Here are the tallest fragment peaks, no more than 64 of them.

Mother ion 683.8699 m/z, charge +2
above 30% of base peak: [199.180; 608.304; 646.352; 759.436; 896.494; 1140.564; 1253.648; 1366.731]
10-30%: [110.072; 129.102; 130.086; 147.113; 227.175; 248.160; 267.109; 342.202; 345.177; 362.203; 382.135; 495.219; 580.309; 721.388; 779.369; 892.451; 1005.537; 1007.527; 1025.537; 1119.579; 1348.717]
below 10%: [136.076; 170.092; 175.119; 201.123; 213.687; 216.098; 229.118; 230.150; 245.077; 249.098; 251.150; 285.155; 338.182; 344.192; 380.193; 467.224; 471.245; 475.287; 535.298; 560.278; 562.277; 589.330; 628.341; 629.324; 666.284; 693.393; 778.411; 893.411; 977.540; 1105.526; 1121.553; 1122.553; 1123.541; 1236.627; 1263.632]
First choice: IIDEHLGNINTK, 99%
Formula: C59H99N17O20
Explained intensity: 92%
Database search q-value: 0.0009
Measured neutral mass: 1365.725 Da
Residues the ladder does not order: none
Fragment matches: y1 = 147.113 | y2 = 248.160 | y3 = 362.203 | y4 = 475.287 | y5 = 589.330 | y6 = 646.352 | y7 = 759.436 | y8 = 896.494 | y9 = 1025.537 | y10 = 1140.564 | y11 = 1253.648 | b2 = 227.175 | b3 = 342.202 | b4 = 471.245 | b5 = 608.304 | b6 = 721.388 | b7 = 778.411 | b8 = 892.451 | b9 = 1005.537 | b10 = 1119.579 | y1-H2O = 129.102 | y1-NH3 = 130.086 | y2-H2O = 230.150 | y3-H2O = 344.192 | y3-NH3 = 345.177 | y6-H2O = 628.341 | y6-NH3 = 629.324 | y9-H2O = 1007.527 | y10-H2O = 1122.553 | y10-NH3 = 1123.541 | y10-NH3++ = 562.277 | y11-NH3 = 1236.627 | a2 = 199.180 | a5 = 580.309 | a6 = 693.393 | a9 = 977.540 | prec = 1366.731 | int ID-CO = 201.123 | int NT = 216.098 | int ID = 229.118 | int DE = 245.077 | int EH-H2O = 249.098 | int HL = 251.150 | int EH = 267.109 | int LGN = 285.155 | int EHL = 380.193 | int DEH = 382.135 | int IDEH = 495.219 | Imm-H = 110.072

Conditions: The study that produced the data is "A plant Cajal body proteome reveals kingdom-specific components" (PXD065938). The sample is from Nicotiana benthamiana. Proteins were digested with trypsin. Multiply charged fragments may be listed at their singly charged m/z, since the data were charge-deconvoluted.